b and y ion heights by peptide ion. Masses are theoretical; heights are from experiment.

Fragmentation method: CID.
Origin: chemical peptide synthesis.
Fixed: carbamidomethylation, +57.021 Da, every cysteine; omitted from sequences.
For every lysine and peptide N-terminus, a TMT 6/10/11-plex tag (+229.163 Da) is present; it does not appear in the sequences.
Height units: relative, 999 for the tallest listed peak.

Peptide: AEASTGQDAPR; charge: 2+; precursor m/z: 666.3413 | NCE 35
272.172	60	y2
301.207	60	b1
343.209	569	y3
430.250	150	b2
458.236	10	y4
501.287	80	b3
586.294	20	y5
588.319	70	b4
643.316	110	y6
689.367	60	b5
744.363	30	y7
746.388	20	b6
831.396	80	y8
874.447	60	b7
902.433	170	y9
989.474	999	b8
1031.475	80	y10
1060.511	190	b9
1157.564	20	b10

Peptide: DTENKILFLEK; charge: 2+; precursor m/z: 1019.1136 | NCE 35
345.197	20	b1
376.276	130	y1
505.318	80	y2
523.798	10	b5 2+
575.287	30	b3
580.340	30	b6 2+
618.402	110	y3
636.882	50	b7 2+
674.952	40	y7 2+
689.330	20	b4
710.416	60	b8 2+
731.974	150	y8 2+
765.471	130	y4
766.958	100	b9 2+
796.495	20	y9 2+
831.479	90	b10 2+
847.019	999	y10 2+
878.555	170	y5
991.639	90	y6
1046.588	110	b5
1159.672	130	b6
1272.756	110	b7
1348.897	20	y7
1419.825	80	b8
1462.940	30	y8
1532.909	60	b9
1591.982	10	y9
1661.951	90	b10
1693.030	30	y10

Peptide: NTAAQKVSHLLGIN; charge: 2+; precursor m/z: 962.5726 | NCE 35
344.213	10	b1
445.261	10	b2
516.298	20	b3
586.364	40	b7 2+
587.335	30	b4
629.880	30	b8 2+
666.393	30	y6
698.409	370	b9 2+
715.394	30	b5
753.425	30	y7
754.951	490	b10 2+
790.970	20	y13 2+
811.493	390	b11 2+
840.004	490	b12 2+
852.494	10	y8
896.546	999	b13 2+
1072.651	50	b6
1171.720	90	b7
1209.752	20	y9
1258.752	50	b8
1337.810	10	y10
1395.811	20	b9
1408.847	10	y11